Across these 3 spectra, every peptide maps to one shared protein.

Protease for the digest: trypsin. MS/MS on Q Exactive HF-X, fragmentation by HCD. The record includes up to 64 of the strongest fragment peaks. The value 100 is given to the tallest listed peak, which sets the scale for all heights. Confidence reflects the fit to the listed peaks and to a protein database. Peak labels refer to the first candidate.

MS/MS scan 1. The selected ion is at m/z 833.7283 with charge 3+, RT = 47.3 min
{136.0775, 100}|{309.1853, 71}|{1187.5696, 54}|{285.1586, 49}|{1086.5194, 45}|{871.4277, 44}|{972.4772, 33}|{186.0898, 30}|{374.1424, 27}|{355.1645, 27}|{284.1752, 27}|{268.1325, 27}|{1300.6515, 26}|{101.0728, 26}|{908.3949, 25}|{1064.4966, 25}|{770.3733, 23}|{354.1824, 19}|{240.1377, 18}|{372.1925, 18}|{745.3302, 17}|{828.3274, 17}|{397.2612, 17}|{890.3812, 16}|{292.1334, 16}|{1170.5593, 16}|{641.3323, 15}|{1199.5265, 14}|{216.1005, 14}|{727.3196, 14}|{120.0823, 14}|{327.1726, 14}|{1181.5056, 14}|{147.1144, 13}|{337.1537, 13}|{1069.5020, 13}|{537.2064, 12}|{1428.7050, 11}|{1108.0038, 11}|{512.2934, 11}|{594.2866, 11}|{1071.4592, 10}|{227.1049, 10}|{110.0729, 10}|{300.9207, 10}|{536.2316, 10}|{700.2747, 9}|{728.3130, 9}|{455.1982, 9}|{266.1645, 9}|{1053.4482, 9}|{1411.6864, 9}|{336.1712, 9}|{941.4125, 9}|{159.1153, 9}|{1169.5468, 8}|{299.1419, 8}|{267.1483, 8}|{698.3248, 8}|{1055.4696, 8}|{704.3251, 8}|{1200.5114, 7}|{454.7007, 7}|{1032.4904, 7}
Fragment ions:
- 101.0728: a1+
- 110.0729: imm(H)
- 136.0775: imm(Y)
- 147.1144: y1+
- 186.0898: b2+
- 216.1005: internal TN
- 227.1049: internal PE
- 266.1645: y2-H2O+
- 267.1483: b3-H2O+
- 268.1325: b3-NH3+
- 284.1752: y2+
- 285.1586: b3+
- 292.1334: internal YQ
- 354.1824: b4-H2O+
- 355.1645: b4-NH3+
- 372.1925: b4+
- 374.1424: internal PEM[Oxidation]
- 397.2612: y3+
- 455.1982: internal YYQ
- 512.2934: y4+
- 537.2064: internal PEM[Oxidation]Y
- 594.2866: y10++
- 641.3323: y5+
- 700.2747: internal PEM[Oxidation]YY
- 727.3196: b7-H2O+
- 745.3302: b7+
- 770.3733: y6+
- 871.4277: y7+
- 890.3812: b8-H2O+
- 908.3949: b8+
- 972.4772: y8+
- 1032.4904: y17-CH4SO++
- 1053.4482: b9-H2O+
- 1064.4966: y17++
- 1069.5020: y9-NH3+
- 1071.4592: b9+
- 1086.5194: y9+
- 1108.0038: y18++
- 1169.5468: y10-H2O+
- 1181.5056: b10-H2O+
- 1187.5696: y10+
- 1199.5265: b10+
- 1300.6515: y11+
- 1411.6864: y12-NH3+
- 1428.7050: y12+
Match: QGVSPEM[Oxidation]YYQLTNTTEEDLHK - 99%

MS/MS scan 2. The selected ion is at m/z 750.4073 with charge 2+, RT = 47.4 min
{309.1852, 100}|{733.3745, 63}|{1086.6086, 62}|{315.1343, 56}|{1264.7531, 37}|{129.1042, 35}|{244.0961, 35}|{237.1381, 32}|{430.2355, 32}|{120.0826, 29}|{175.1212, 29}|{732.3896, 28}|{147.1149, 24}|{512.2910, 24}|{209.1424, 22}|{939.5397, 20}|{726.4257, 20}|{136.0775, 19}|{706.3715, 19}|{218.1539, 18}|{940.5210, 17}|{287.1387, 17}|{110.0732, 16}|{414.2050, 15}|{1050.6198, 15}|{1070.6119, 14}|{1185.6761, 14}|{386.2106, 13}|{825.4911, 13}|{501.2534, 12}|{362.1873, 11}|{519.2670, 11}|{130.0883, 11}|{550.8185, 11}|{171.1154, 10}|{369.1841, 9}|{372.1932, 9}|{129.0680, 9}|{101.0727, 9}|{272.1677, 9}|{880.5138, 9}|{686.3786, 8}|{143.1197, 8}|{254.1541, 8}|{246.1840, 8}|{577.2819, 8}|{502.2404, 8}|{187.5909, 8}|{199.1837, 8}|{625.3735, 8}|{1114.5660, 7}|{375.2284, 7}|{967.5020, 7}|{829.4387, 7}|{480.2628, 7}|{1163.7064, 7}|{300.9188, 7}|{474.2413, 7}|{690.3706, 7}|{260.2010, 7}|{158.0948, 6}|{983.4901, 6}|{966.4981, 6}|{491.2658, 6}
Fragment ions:
- 101.0727: a2+
- 110.0732: imm(H)
- 120.0826: imm(F)
- 129.0680: b2+
- 129.1042: y1-H2O+
- 130.0883: y1-NH3+
- 147.1149: y1+
- 244.0961: b3+
- 246.1840: y2+
- 287.1387: a4+
- 315.1343: b4+
- 375.2284: y3+
- 386.2106: a5+
- 414.2050: b5+
- 512.2910: y4+
- 625.3735: y5+
- 686.3786: y12++
- 726.4257: y6+
- 825.4911: y7+
- 939.5397: y8+
- 1086.6086: y9+
- 1185.6761: y10+
Match: GADAVFNVTIHEVK - 99%
Probably co-isolated: HVTIGLGGPLQGVPR, charge 2, m/z 750.95; its peaks: y1+ 175.1212, b2+ 237.1381, y9+ 880.5138, y11+ 1050.6198, y12+ 1163.7064, y13+ 1264.7531

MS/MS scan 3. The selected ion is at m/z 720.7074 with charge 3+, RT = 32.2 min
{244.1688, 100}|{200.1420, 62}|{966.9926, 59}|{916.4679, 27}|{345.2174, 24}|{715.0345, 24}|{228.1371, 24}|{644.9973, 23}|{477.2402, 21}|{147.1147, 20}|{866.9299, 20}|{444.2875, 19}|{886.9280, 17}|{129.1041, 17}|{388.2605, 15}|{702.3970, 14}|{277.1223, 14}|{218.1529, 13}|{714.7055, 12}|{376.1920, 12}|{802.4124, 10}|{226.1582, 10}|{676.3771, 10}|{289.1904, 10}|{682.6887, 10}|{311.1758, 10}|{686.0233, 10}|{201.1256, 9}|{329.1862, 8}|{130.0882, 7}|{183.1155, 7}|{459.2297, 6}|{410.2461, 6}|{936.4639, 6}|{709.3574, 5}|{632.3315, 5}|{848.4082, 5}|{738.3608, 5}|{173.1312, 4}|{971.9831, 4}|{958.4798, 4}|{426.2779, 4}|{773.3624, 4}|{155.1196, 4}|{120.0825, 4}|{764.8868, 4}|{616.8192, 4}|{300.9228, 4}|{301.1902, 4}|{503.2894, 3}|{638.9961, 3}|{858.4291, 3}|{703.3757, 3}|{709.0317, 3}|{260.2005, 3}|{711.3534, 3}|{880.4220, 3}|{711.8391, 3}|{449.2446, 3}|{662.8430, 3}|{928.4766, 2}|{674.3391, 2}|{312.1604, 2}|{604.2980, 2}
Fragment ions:
- 129.1041: y1-H2O+
- 130.0882: y1-NH3+
- 147.1147: y1+
- 200.1420: a2+
- 201.1256: y2-NH3+
- 218.1529: y2+
- 228.1371: b2+
- 289.1904: y3+
- 301.1902: a3+
- 311.1758: b3-H2O+
- 312.1604: b3-NH3+
- 329.1862: b3+
- 388.2605: y4+
- 410.2461: b4-H2O+
- 503.2894: y5+
- 616.8192: y11++
- 632.3315: y6+
- 644.9973: y17+++
- 682.6887: y18+++
- 714.7055: precursor-H2O+++
- 715.0345: precursor-NH3+++
- 738.3608: y13++
- 764.8868: b13++
- 802.4124: y14++
- 848.4082: y8+
- 866.9299: y15++
- 886.9280: b15++
- 916.4679: y16++
- 928.4766: b8+
- 936.4639: b16++
- 958.4798: y17-NH3++
- 966.9926: y17++
- 971.9831: b17++
Match: NLTVEKQDREVTDEDVAAK - 99%

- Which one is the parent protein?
  Trigger factor (tig, A0AAW9JRS1, Carnobacterium maltaromaticum).

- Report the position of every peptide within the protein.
  NLTVEKQDREVTDEDVAAK (123-141), GADAVFNVTIHEVK (229-242), QGVSPEMYYQLTNTTEEDLHK (327-347).

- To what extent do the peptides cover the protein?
  They account for 54 of the protein's 426 residues (13%).